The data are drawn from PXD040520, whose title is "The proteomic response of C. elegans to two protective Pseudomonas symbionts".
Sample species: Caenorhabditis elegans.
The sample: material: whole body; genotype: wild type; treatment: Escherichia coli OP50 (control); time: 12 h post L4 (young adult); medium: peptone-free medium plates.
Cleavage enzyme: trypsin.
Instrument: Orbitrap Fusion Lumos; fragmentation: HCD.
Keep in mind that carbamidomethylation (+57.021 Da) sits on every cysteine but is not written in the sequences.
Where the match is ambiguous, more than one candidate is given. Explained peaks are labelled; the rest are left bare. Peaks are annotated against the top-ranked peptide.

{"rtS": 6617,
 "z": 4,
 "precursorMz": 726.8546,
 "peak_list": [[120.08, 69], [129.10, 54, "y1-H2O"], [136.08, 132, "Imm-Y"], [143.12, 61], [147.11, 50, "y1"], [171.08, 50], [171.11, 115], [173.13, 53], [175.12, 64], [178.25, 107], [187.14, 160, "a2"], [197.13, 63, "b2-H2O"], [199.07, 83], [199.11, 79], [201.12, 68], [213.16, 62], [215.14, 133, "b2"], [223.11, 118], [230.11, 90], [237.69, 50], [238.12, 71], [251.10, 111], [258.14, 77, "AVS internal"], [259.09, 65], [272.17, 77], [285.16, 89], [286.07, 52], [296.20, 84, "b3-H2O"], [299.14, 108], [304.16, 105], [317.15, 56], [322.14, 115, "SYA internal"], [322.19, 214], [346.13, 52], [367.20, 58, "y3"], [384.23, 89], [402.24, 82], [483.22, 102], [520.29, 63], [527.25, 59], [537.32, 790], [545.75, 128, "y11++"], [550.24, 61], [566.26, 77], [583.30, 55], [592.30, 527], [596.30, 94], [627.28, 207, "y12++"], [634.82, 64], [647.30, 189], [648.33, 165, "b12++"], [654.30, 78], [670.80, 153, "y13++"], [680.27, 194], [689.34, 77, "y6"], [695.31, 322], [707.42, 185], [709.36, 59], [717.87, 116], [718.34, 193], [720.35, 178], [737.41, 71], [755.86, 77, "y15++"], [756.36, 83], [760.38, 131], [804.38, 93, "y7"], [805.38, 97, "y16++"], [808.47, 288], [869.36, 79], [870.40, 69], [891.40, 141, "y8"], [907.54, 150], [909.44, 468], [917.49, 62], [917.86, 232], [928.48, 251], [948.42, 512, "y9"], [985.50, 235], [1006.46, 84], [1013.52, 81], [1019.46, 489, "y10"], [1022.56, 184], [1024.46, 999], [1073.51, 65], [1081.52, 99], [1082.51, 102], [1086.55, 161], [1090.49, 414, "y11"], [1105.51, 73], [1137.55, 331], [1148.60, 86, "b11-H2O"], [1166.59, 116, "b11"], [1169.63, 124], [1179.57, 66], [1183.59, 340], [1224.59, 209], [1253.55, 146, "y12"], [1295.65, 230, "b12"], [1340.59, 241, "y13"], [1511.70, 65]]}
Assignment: LTVLGHELSSEEVAVSYAAGSDQGHGYK (prob. 99%)
Formula: C126H194N34O45
Theoretical neutral mass: 2903.3937 Da
Precursor mass error: -1.5 ppm
Matched intensity: 29%
Organism: Caenorhabditis elegans